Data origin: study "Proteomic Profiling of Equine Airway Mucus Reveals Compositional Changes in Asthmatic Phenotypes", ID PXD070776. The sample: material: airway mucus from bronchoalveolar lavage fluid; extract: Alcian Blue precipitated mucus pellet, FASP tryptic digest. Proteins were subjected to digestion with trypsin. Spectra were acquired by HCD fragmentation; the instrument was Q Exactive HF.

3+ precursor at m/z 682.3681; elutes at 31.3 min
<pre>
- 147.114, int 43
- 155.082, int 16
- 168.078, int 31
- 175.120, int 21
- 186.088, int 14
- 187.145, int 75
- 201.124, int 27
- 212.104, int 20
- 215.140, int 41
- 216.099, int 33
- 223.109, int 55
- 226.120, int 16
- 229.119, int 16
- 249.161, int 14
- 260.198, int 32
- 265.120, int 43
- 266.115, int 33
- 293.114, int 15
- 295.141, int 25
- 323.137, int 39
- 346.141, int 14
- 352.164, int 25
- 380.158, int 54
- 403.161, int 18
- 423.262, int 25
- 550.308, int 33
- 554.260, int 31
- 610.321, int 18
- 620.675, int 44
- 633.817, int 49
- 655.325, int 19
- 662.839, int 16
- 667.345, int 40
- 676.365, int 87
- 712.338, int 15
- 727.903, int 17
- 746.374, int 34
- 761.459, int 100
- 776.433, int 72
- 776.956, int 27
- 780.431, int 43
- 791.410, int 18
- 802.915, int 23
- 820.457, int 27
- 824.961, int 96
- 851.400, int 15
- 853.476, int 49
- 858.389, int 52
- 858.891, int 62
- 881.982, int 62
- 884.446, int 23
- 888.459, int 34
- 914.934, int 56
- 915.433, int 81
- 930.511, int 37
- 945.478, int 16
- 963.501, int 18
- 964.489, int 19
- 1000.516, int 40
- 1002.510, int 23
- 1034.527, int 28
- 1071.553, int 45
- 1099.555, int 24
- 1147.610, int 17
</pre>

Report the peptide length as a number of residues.
The peptide has 19 residues.

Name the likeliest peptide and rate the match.
QGPGGPPPRPDLDPQLYLK
Conf.: high
Other candidates: -

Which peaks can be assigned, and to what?
147.114 [y1], 260.198 [y2], 423.262 [y3], 761.459 [y6], 727.903 [y12++], 776.433 [y13++], 824.961 [y14++], 853.476 [y15++], 881.982 [y16++], 930.511 [y17++], 620.675 [y17+++], 186.088 [b2], 168.078 [b2-H2O], 266.115 [b3-NH3], 323.137 [b4-NH3], 380.158 [b5-NH3], 633.817 [b13-H2O++], 746.374 [b15-H2O++], 802.915 [b16-H2O++], 884.446 [b17-H2O++], 676.365 [parent-H2O+++], 155.082 [int. GP], 201.124 [int. DL-CO], 212.104 [int. GPG], 226.120 [int. PQ], 229.119 [int. DL]